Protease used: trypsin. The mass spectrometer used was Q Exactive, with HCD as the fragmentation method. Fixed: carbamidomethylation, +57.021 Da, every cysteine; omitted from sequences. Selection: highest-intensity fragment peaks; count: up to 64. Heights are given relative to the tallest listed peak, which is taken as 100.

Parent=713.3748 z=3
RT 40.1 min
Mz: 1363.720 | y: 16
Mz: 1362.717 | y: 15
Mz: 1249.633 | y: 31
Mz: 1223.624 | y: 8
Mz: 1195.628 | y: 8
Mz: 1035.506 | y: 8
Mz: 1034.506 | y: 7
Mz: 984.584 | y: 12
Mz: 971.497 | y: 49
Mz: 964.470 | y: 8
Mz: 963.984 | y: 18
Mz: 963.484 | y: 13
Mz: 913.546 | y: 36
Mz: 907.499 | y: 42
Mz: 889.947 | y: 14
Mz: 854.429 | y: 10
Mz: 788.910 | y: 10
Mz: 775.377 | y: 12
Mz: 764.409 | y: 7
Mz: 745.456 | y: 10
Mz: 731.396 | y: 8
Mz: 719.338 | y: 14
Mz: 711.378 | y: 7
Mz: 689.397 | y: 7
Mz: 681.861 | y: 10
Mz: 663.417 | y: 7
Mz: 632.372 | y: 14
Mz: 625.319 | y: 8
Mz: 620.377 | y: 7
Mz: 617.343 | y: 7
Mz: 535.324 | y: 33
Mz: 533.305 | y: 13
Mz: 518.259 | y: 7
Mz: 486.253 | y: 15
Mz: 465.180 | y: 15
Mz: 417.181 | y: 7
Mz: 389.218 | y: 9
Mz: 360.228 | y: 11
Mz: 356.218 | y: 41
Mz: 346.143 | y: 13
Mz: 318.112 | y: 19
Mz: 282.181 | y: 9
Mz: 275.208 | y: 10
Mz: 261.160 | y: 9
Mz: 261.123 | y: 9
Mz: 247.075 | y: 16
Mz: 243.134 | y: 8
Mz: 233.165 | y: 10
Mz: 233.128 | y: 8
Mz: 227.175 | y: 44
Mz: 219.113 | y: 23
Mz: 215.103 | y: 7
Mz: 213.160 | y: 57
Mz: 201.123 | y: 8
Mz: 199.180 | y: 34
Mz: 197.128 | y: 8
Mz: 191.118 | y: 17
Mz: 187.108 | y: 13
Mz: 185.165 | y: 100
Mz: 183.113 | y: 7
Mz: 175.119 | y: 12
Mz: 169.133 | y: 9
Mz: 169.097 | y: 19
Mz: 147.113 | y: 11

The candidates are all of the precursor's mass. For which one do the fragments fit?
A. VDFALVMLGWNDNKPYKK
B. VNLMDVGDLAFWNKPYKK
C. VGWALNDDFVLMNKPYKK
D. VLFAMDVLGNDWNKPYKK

Candidate D. Ion matches (b and y): 9 for A, 4 for B, 4 for C and 15 for D.

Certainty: confident
Fragment matches: y(1) at 147.113, a(2) at 185.165, b(2) at 213.160, y(2) at 275.208, internal-AMD at 318.112, internal-MDV at 346.143, b(3) at 360.228, internal-KPY at 389.218, internal-AMDV at 417.181, internal-FAMD at 465.180, y(4) at 535.324, y(10)++ at 625.319, y(5) at 663.417, y(11)++ at 681.861, y(12)++ at 731.396, y(13)++ at 788.910, y(14)++ at 854.429, y(15)++ at 889.947, y(16)++ at 963.484, y(16)++ isotope at 963.984, y(10) at 1249.633, y(11) at 1362.717, y(11) isotope at 1363.720
Another precursor seems to contribute: SRPYLFSNSVAPAIVSASIR [z=3] - y(1) at 175.119, y(5) at 533.305, b(5) at 617.343, y(6) at 632.372, y(7) at 745.456, b(6) at 764.409, y(9) at 913.546, y(10) at 984.584